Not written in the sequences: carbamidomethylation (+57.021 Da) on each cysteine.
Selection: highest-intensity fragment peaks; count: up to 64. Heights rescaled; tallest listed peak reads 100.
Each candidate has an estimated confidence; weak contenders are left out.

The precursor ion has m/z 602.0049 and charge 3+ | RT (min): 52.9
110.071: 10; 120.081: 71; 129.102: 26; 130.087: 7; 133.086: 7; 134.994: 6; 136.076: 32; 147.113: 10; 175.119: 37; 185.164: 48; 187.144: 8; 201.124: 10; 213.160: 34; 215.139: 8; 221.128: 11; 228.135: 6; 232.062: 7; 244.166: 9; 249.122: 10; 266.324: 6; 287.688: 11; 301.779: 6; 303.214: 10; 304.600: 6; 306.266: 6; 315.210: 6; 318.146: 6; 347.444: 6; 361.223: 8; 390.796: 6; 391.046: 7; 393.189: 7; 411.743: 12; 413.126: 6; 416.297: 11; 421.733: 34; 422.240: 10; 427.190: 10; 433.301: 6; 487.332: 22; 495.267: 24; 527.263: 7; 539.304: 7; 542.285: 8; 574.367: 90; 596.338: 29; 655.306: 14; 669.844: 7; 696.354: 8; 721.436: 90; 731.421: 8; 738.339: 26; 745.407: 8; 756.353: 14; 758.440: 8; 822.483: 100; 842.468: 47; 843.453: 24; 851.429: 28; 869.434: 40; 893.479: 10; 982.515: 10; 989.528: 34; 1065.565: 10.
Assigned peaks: {"175.119": "y1 +R", "303.214": "y2 +K", "416.297": "y3 +L", "487.332": "y4 +A", "574.367": "y5 +S", "287.688": "y5^2", "721.436": "y6 +F", "361.223": "y6^2", "822.483": "y7 +T", "411.743": "y7^2", "427.190": "b4", "655.306": "b6 +VE", "756.353": "b7 +T", "869.434": "b8 +L", "982.515": "b9 +L", "542.285": "b10^2 +T", "843.453": "y15-NH3^2", "738.339": "b7-H2O", "851.429": "b8-H2O", "1065.565": "b10-H2O", "187.144": "internal TL-CO", "215.139": "internal TL", "221.128": "internal TF-CO", "249.122": "internal TF", "110.071": "imm(H)", "120.081": "imm(F)"}
Candidate sequences: {"TSTHVETLLTFSALKR": "very strong"}
Elemental formula: C80H134N22O25
Monoisotopic mass: 1802.9890 Da
Intensity explained: 57%
Bond coverage: 11 of 15
From protein: Disintegrin and metalloproteinase domain-containing protein 17 (ADAM17, P78536)
Position in protein: 62-77

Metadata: Species: Homo sapiens. Fragmented using HCD.